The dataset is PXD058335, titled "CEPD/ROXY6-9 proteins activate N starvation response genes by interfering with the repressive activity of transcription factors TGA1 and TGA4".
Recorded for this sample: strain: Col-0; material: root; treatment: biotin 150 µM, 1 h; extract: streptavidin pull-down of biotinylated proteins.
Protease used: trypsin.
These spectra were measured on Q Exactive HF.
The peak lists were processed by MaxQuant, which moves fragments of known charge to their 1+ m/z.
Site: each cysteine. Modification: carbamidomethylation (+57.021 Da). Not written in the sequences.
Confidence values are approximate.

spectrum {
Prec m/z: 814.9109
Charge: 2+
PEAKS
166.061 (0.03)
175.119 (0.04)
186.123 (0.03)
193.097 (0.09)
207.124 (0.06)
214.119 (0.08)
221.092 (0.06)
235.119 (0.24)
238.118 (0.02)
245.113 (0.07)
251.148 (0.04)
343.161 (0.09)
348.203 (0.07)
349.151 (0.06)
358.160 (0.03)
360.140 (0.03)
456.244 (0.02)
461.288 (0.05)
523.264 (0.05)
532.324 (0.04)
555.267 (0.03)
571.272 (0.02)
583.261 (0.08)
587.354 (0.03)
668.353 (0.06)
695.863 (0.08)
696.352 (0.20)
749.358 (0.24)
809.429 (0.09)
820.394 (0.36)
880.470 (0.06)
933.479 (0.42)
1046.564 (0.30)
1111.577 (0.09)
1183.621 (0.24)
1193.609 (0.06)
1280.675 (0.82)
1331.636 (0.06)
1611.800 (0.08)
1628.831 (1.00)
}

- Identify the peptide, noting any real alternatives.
  GYQPHLIAPEQGYR
How sure: 0.99

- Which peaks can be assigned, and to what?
  175.119 (y1), 193.097 (a2), 207.124 (internal PH-CO), 221.092 (b2), 235.119 (internal PH), 348.203 (internal PHL), 349.151 (b3), 461.288 (internal PHLI), 523.264 (y4), 532.324 (internal PHLIA), 555.267 (a5), 583.261 (b5), 668.353 (a6), 695.863 (y12-H2O++), 696.352 (b6), 749.358 (y6), 809.429 (b7), 820.394 (y7), 880.470 (b8), 933.479 (y8), 1046.564 (y9), 1183.621 (y10), 1280.675 (y11)

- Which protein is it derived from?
  Phragmoplastin DRP1A (DRP1A, P42697), residues 395 to 408; the same sequence is also encoded elsewhere (other genes: 8).

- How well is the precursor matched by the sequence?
  The m/z calculates to 814.9126, so the error is -2.1 ppm.